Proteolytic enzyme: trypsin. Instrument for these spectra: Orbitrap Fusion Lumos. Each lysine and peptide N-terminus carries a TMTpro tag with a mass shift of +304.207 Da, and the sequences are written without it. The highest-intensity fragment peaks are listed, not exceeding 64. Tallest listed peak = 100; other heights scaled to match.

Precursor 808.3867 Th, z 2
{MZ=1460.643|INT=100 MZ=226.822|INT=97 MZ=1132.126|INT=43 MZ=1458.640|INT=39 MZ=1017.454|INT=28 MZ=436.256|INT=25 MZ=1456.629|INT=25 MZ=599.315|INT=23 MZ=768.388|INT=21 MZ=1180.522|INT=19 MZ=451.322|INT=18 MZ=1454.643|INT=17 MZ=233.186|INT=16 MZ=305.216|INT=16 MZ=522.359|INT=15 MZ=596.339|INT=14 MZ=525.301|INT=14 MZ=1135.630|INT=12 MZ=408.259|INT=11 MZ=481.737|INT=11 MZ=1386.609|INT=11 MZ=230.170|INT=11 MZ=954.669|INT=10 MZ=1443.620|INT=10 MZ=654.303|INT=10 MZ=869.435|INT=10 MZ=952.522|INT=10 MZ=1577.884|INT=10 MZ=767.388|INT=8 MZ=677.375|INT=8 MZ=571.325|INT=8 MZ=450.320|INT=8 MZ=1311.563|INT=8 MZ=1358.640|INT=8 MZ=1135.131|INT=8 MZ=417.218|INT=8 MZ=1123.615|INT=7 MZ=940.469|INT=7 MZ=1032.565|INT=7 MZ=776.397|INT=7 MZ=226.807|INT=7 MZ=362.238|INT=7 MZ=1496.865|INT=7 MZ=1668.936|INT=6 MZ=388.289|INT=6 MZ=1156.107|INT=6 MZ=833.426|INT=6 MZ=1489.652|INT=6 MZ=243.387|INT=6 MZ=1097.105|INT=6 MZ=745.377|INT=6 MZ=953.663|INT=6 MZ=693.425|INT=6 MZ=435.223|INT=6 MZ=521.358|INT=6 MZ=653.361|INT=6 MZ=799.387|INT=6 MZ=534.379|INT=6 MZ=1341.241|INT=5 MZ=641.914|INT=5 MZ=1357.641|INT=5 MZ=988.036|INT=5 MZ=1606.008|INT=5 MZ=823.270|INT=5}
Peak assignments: y(6)+ = 654.30 | y(9)+ +PHE = 1017.45 | y(10)+ +Y = 1180.52 | b(1)+ +M = 436.26 | b(2)+ +Y = 599.32 | b(4)+ +PH = 833.43 | b(5)++ +E = 481.74 | a(1)+ = 408.26 | a(2)+ = 571.33 | prec-H2O++ = 799.39 | intact tag = 305.22
Possible sequences:
* MYPHEFSGGMR (0.90)
Mods: only the fixed ones; Elemental formula: C65[13C]7H107N17[15N]2O19S2; Monoisotopic mass: 1614.7608 Da; Mass error: -1.2 ppm; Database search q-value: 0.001; Precursor neutral mass: 1614.759 Da
Apparently also in the isolation window: GYAGDTATTSEIKAK [z=3] - y(2)+ = 522.36 | b(2)+ = 525.30 | b(3)+ = 596.34 | b(5)+ = 768.39 | b(6)+ = 869.44 | b(7)+ = 940.47 | b(11)+ = 1358.64